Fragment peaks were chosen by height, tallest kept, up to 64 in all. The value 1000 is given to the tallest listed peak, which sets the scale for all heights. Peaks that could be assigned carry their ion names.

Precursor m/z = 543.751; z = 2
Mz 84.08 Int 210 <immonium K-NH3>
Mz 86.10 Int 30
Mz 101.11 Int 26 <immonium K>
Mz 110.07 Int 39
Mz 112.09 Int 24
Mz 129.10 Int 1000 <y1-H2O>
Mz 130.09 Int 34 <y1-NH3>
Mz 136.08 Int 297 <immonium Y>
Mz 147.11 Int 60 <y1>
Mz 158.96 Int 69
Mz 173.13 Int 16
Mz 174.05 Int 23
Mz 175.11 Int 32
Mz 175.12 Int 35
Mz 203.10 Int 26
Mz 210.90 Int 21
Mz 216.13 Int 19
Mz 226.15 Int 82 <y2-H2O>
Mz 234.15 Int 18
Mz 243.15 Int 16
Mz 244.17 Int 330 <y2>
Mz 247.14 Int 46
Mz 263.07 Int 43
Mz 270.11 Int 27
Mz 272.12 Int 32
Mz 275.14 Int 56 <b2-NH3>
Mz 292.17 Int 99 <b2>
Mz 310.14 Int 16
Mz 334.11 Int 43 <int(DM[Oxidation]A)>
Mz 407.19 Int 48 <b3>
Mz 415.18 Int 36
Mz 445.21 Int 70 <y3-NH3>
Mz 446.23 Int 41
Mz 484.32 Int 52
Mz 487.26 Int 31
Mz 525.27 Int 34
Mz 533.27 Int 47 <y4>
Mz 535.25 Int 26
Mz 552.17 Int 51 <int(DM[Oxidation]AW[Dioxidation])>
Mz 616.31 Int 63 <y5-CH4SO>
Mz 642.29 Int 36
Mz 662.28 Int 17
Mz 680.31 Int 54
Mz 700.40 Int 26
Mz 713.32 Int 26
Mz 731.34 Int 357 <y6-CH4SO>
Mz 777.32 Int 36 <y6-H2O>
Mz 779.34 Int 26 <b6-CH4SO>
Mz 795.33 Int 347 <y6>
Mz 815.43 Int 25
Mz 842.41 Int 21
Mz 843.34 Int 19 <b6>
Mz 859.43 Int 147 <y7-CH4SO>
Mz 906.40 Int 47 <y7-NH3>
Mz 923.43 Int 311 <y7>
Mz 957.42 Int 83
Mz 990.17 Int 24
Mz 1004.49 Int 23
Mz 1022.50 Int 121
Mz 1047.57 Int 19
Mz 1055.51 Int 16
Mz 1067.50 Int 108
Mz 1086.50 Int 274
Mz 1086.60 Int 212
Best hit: YKDM[Oxidation]AW[Dioxidation]PK
Confidence: 0.90
Other candidates: none in contention
Modified residues: oxidation on M4 and dioxidation on W6
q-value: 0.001
Neutral mass: 1085.487 Da
Residues whose order the peaks leave open: A5-W6

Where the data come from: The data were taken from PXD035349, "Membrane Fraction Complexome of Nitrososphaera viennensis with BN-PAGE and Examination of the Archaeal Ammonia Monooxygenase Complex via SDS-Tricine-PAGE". Sampled organism(s): Nitrososphaera viennensis EN76. Experimental condition: strain: EN76; material: membrane fraction; medium: freshwater medium with ammonium chloride and pyruvate; setting: continuous bioreactor culture; extract: n-dodecyl-beta-D-maltoside solubilised membrane proteins, gel bands. The enzyme used for digestion was trypsin. Instrument for these spectra: Q Exactive HF. Where isotope peaks gave a fragment's charge, it was converted to its singly charged m/z.